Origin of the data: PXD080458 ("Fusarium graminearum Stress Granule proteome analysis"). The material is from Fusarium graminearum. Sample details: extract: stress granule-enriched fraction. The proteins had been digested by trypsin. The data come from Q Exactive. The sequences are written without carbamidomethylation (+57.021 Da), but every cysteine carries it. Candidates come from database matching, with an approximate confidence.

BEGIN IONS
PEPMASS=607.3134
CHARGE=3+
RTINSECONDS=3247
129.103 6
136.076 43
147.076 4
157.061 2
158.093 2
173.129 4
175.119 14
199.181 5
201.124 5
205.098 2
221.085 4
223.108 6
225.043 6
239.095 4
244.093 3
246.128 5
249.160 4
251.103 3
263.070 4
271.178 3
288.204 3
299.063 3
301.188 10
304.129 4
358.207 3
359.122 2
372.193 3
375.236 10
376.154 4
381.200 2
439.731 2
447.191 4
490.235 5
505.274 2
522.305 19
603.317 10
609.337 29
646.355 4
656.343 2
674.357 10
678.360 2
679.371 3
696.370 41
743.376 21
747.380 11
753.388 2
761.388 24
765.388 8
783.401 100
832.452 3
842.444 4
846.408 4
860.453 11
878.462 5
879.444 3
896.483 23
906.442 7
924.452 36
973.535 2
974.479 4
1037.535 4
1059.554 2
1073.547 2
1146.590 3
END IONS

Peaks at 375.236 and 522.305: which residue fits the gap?
Delta = 147.069; match: phenylalanine (F) (residue mass 147.068).

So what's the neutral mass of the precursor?
That works out to 1818.918 Da: (m/z − 1.00728) × 3.

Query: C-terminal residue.
R (arginine).

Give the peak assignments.
y1 (175.119); y2 (288.204); y3 (375.236); y4 (522.305); y5 (609.337); y6 (696.370); y7 (783.401); y8 (896.483); y9 (1059.554); y10 (1146.590); b4 (490.235); b5 (603.317); b6 (674.357); b7 (761.388); b7^2 (381.200); b8 (924.452); b9 (1037.535); y1-NH3 (158.093); y2-NH3 (271.178); y3-NH3 (358.207); y4-NH3 (505.274); y6-H2O (678.360); y7-H2O (765.388); b6-H2O (656.343); b7-H2O (743.376); b7-H2O^2 (372.193); b8-CH4SO (860.453); b8-H2O (906.442); b9-CH4SO (973.535); int. LS-CO (173.129); int. LS (201.124); int. SY-CO (223.108); int. SY (251.103); int. DM[Oxidation] (263.070); int. DM[Oxidation]L (376.154); int. DM[Oxidation]LA (447.191); imm(Y) (136.076)

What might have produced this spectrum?
KVDM[Oxidation]LASYLSSSFSLR
Conf.: confident, 99%

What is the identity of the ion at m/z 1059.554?
Ion y9 is the peak at m/z 1059.554: the last 9 residues (YLSSSFSLR), charge 1+.

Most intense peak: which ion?
Peak m/z 783.401 -> y7: the last 7 residues (SSSFSLR), charge 1+.

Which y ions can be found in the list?
y1, y2, y3, y4, y5, y6, y7, y8, y9 and y10.